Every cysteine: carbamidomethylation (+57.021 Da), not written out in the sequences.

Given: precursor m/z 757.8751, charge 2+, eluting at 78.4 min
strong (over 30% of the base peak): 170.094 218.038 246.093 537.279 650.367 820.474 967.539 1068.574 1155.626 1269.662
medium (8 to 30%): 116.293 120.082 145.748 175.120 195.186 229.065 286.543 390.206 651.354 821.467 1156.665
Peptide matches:
1. NMNSTFGLIFSQR	firm, 99%
Mods: none; Chemical formula: C66H103N19O20S; Calculated mass: 1513.7347 Da; Intensity explained: 68%; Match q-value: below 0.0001; Protein match: Adenylosuccinate lyase (purB, A0A0H2ZQC4); Protein positions: 344-356; Taxon: Streptococcus pneumoniae; Neutral mass: 1513.736 Da
Ion assignments: immonium F (120.082); y_1 (175.120); b_2-NH3 (229.065); b_2 (246.093); y_3 (390.206); y_4 (537.279); y_5 (650.367); y_7 (820.474); y_8 (967.539); y_9 (1068.574); y_10 (1155.626); y_11 (1269.662)

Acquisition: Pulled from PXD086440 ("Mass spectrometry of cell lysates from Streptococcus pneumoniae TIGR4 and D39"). The study's record names Streptococcus pneumoniae TIGR4 and Streptococcus pneumoniae D39. Filtered lysates separated on Superdex 75 SEC; fractions 4-5 concentrated (10 kDa cutoff), run on 12% SDS-PAGE, Coomassie-stained bands excised and trypsin-digested; LC-MS/MS on Q Exactive HF. Conditions of this sample: strain: D39; genotype: wild type; material: cell lysate; extract: size-exclusion fractions 4-5, >10 kDa, SDS-PAGE band. Proteolytic enzyme: trypsin. The mass spectrometer was Q Exactive HF.